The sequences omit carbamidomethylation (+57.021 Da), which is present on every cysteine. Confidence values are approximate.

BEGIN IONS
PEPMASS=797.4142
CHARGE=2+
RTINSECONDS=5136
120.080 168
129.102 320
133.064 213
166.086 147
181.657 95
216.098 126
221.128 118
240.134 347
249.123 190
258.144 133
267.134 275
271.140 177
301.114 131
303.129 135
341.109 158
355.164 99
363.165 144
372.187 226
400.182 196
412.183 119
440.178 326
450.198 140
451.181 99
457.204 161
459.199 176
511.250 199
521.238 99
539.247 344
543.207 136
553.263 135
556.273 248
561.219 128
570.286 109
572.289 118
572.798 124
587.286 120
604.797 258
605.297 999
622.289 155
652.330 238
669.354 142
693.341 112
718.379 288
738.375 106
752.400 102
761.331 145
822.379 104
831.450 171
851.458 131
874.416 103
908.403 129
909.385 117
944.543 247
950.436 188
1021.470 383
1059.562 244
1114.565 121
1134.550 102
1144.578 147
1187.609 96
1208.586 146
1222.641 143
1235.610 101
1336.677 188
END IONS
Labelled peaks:
y1-H2O	129.102
b2-H2O	240.134
b2	258.144
b3-NH3	355.164
b3	372.187
y5-H2O	587.286
y5	605.297
y6	718.379
y7	831.450
y8	944.543
y9	1059.562
b10	1187.609
y10	1222.641
y11	1336.677
Best match: EKNYDLLLPTMEK, probability 0.99
Modifications: none
Formula: C71H116N16O23S
Monoisotopic mass: 1592.8120 Da
Organism: Mycobacterium tuberculosis
Precursor neutral mass: 1592.814 Da

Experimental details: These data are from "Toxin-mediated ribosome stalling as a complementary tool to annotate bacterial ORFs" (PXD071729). The origin of the sample is Mycobacterium tuberculosis H37Rv. The digest was prepared with trypsin. Spectra were acquired on Orbitrap Eclipse.